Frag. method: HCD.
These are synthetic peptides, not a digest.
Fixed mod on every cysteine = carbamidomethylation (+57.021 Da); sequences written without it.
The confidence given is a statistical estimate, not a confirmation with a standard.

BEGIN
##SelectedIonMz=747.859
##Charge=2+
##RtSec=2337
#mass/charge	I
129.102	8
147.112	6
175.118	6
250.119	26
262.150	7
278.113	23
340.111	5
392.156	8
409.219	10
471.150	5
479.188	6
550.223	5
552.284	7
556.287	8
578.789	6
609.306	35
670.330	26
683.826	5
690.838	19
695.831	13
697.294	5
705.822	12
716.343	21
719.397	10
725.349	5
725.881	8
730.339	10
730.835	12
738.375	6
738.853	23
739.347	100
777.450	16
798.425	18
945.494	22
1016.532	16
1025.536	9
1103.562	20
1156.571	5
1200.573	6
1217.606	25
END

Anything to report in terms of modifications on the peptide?
No modification to report.

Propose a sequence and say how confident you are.
NYNSAFKNFFSR 99%

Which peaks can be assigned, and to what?
175.118 -> y1; 262.150 -> y2; 409.219 -> y3; 556.287 -> y4; 670.330 -> y5; 798.425 -> y6; 945.494 -> y7; 1016.532 -> y8; 1103.562 -> y9; 552.284 -> y9^2+; 1217.606 -> y10; 609.306 -> y10^2+; 690.838 -> y11^2+; 278.113 -> b2; 392.156 -> b3; 479.188 -> b4; 550.223 -> b5; 697.294 -> b6; 1200.573 -> y10-NH3; 250.119 -> a2; 738.853 -> parent-H2O^2+; 739.347 -> parent-NH3^2+

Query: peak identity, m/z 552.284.
The peak at m/z 552.284 is y9^2+: the last 9 residues (SAFKNFFSR), charge 2+.

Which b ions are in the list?
b2, b3, b4, b5 and b6.

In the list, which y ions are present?
y1, y2, y3, y4, y5, y6, y7, y8, y9, y10 and y11.